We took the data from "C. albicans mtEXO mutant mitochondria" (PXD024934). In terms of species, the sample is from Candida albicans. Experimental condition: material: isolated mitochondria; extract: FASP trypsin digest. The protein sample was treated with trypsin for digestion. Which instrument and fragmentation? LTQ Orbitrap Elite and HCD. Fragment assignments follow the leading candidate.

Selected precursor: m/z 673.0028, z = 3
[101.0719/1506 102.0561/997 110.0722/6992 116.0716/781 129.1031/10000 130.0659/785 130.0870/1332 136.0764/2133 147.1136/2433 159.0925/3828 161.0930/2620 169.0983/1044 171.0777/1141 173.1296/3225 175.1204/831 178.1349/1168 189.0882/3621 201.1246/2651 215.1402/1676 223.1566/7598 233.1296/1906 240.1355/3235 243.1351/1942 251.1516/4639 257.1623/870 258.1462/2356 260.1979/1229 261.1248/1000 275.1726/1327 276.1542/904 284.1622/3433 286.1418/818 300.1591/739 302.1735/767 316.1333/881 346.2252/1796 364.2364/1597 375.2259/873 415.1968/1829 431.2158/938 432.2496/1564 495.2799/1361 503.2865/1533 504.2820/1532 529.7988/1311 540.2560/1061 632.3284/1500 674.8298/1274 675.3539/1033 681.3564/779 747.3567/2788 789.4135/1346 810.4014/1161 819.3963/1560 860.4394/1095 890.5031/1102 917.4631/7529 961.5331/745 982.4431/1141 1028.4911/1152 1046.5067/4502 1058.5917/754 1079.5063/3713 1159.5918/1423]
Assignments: y1+ +K = 147.1136, y2+ +Q = 275.1726, y4+ +TQ = 504.2820, y7+ +AED = 819.3963, y9+ +PY = 1079.5063, y9++ = 540.2560, b2+ +HI = 251.1516, b3+ +L = 364.2364, b4+ +M = 495.2799, b5+ +W = 681.3564, b6+ +E = 810.4014, y1-H2O+ = 129.1031, y1-NH3+ = 130.0870, y2-H2O+ = 257.1623, y2-NH3+ = 258.1462, b3-H2O+ = 346.2252, a2+ = 223.1566, LMW internal = 431.2158, imm Q = 101.0719, imm E = 102.0561, imm H = 110.0722, imm Y = 136.0764, imm W = 159.0925
Possible sequences:
1. HILMWEKPYAEDTQQK: 0.99
Modifications: none; Mass error: +4.5 ppm; Intensity explained: 46%; Taxon: Candida albicans; Precursor neutral mass: 2015.987 Da; Residues whose order the peaks leave open: H1-I2, P8-Y9, A10-D12, T13-Q14